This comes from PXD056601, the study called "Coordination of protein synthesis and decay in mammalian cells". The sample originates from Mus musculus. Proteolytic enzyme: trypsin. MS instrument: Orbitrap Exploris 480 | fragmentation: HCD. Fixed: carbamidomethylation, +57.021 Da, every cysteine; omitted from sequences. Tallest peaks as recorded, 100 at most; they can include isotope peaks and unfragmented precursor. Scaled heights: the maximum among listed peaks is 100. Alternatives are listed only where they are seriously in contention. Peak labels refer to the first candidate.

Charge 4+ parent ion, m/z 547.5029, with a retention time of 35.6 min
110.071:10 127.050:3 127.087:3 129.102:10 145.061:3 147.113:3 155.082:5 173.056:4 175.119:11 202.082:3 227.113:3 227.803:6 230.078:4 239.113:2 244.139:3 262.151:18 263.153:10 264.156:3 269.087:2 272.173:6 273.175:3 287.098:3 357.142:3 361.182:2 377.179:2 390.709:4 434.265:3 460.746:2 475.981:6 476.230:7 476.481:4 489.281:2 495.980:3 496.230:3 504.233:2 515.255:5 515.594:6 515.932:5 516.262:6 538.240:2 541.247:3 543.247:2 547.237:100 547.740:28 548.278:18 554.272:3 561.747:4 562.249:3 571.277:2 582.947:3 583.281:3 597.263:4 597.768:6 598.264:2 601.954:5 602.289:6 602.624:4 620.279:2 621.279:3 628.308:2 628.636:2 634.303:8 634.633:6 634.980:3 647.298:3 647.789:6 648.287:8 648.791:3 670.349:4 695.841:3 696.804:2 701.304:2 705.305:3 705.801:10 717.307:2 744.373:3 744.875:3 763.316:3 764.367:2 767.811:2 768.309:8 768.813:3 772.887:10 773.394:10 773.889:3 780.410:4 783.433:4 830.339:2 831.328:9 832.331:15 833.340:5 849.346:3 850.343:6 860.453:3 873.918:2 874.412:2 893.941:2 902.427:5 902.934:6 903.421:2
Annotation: [(175.119, "y1"), (110.071, "immonium H"), (772.887, "y15^2+"), (773.394, "y15^2+ 13C"), (634.303, "y19^3+"), (476.230, "y19^4+ 13C"), (515.594, "y15^3+"), (475.981, "y19^4+"), (634.633, "y19^3+ 13C"), (602.289, "y18^3+ 13C"), (516.262, "y15^3+ 13C2"), (902.934, "y18^2+ 13C"), (515.932, "y15^3+ 13C"), (902.427, "y18^2+"), (601.954, "y18^3+"), (173.056, "b2"), (476.481, "y19^4+ 13C2"), (780.410, "y7"), (390.709, "y7^2+"), (602.624, "y18^3+ 13C2"), (695.841, "y13^2+"), (744.875, "y14^2+ 13C"), (145.061, "a2"), (357.142, "int. PGSD"), (583.281, "y17^3+ 13C"), (744.373, "y14^2+"), (773.889, "y15^2+ 13C2"), (287.098, "b3"), (582.947, "y17^3+"), (873.918, "y17^2+"), (489.281, "y4"), (543.247, "prec-NH3^4+"), (361.182, "y3"), (764.367, "y15-NH3^2+"), (269.087, "b3-H2O"), (874.412, "y17^2+ 13C")]
Best candidate: DGNPGSDGPPGRDGQPGHKGER
Reliability: 99%
PTMs: none
Molecular formula: C87H135N33O34
Matched intensity: 30%
Protein's organism: Mus musculus
Residues the ladder does not order: D1-G2, S6-D7, P10-Q15, P16-H18, G20-E21